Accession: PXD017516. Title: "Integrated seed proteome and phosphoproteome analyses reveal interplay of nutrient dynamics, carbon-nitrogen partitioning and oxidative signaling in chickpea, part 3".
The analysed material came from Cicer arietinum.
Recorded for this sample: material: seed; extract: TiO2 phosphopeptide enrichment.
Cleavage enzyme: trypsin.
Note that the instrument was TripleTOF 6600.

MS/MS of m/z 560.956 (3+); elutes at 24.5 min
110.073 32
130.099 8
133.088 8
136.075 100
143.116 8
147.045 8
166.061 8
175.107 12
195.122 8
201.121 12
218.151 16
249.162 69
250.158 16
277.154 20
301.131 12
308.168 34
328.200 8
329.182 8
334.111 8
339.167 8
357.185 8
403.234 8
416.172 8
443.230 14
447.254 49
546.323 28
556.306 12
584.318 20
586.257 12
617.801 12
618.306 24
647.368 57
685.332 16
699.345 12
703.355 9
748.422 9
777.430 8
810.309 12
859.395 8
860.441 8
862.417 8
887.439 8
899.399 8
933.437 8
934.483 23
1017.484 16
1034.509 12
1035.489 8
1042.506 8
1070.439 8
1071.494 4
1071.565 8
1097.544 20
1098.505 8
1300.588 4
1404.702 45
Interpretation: YIGLHYDATTVTQAK (99%)
Elemental formula: C76H117N19O24; Explained intensity: 60%; Bond coverage: 10 of 14; Protein match: Starch synthase, chloroplastic/amyloplastic (LOC101494573, A0A1S2XW85); Protein positions: 365-379; Species: Cicer arietinum; Measured neutral mass: 1679.846 Da
Peak labels: 110.073 imm. H, 136.075 imm. Y, 201.121 y2-17, 218.151 y2, 249.162 a2, 277.154 b2, 301.131 internal HY, 329.182 y3-17, 447.254 b4, 546.323 y5, 584.318 b5, 617.801 b11^2+, 647.368 y6, 748.422 y7, 862.417 b7, 933.437 b8, 934.483 y9, 1034.509 b9, 1097.544 y10, 1404.702 y13